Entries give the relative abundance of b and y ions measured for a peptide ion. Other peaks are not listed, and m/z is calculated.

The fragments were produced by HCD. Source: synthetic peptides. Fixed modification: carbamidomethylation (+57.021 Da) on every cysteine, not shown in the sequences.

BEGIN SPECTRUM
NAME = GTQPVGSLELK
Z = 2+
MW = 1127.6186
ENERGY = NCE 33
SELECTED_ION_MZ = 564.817
#m/z (Th),Intensity [%],Ion
842.498,100,y8
646.377,32,y6
147.113,18,y1
745.445,13,y7
260.197,12,y2
421.753,9,y8^2+
389.239,6,y3
159.076,5,b2
502.324,4,y4
740.394,4,b8
295.181,4,y5^2+
589.356,4,y5
287.135,3,b3
483.256,2,b5
END SPECTRUM

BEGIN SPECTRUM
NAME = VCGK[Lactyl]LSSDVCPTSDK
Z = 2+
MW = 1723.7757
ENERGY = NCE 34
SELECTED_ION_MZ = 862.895
#m/z (Th),Intensity [%],Ion
547.272,100,y5
317.128,51,b3
147.113,33,y1
349.172,17,y3
450.219,8,y4
262.140,6,y2
END SPECTRUM

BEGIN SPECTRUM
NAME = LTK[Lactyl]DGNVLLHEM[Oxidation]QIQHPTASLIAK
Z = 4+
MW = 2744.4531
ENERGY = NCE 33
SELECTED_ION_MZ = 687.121
#m/z (Th),Intensity [%],Ion
800.488,100,y8
218.150,45,y2
777.742,41,y21^3+
147.113,38,y1
215.139,37,b2
860.446,35,y15^2+
844.448,24,y22^3+
400.747,22,y8^2+
739.400,21,y20^3+
937.547,20,y9
916.988,18,y16^2+
973.530,16,y17^2+
703.435,15,y7
791.917,11,y14^2+
331.234,11,y3
469.277,10,y9^2+
800.415,10,b7
573.966,10,y15^3+
1108.596,8,y20^2+
1065.605,8,y10
878.130,8,y23^3+
602.387,8,y6
531.350,7,y5
720.393,7,y19^3+
649.356,6,y17^3+
1166.110,6,y21^2+
1151.578,6,b20^2+
603.645,5,b15^3+
701.346,4,b6
611.661,4,y16^3+
727.395,4,y13^2+
784.393,4,b13^2+
530.282,4,b4
1023.064,4,y18^2+
444.318,4,y4
415.255,3,b3
1178.689,3,y11
589.848,3,y11^2+
1208.120,2,b21^2+
682.379,2,y18^3+
913.499,2,b8
1453.783,2,y13
1567.778,2,b13
533.306,2,y10^2+
904.964,2,b15^2+
END SPECTRUM

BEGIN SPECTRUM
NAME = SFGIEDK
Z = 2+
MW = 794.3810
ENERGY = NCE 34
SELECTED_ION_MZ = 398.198
#m/z (Th),Intensity [%],Ion
561.288,100,y5
262.140,87,y2
147.113,50,y1
391.182,36,y3
235.108,20,b2
504.266,9,y4
292.129,6,b3
708.356,5,y6
354.682,1,y6^2+
END SPECTRUM